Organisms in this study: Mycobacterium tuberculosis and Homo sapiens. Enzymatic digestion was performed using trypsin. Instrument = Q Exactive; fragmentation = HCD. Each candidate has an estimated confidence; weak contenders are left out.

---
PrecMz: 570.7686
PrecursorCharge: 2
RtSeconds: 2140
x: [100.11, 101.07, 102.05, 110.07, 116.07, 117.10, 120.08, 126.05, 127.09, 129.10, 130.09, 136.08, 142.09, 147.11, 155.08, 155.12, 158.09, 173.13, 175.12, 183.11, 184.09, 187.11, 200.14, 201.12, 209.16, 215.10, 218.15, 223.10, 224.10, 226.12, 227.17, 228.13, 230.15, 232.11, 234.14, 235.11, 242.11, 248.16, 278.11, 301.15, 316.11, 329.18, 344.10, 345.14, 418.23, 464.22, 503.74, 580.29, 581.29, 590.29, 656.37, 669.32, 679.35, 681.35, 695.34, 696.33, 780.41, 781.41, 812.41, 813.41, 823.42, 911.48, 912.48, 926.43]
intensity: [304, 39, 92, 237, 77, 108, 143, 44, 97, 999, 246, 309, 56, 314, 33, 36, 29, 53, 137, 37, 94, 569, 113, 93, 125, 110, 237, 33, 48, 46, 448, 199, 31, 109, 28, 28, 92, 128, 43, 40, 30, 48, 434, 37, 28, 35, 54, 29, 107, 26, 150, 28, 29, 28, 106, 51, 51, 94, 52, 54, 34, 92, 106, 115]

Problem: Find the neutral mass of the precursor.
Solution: It is 1139.523 Da, since (m/z − 1.00728) × 2 gives that value.

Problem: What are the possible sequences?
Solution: DVCKNYAEAK
Reliability: 99%

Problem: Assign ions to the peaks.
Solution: y1-H2O (129.10), a2 (187.11), y1 (147.11), imm(Y) (136.08), y1-NH3 (130.09), y2 (218.15), y8 (926.43), y2-H2O (200.14), b2 (215.10), y5 (581.29), y6 (695.34), y2-NH3 (201.12), imm(E) (102.05), y3-H2O (329.18), y7 (823.42), y4 (418.23)

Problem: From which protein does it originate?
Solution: Albumin (ALB, P02768, Homo sapiens), residues 338 to 347.

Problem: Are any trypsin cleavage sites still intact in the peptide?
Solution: 1 in total, after K4.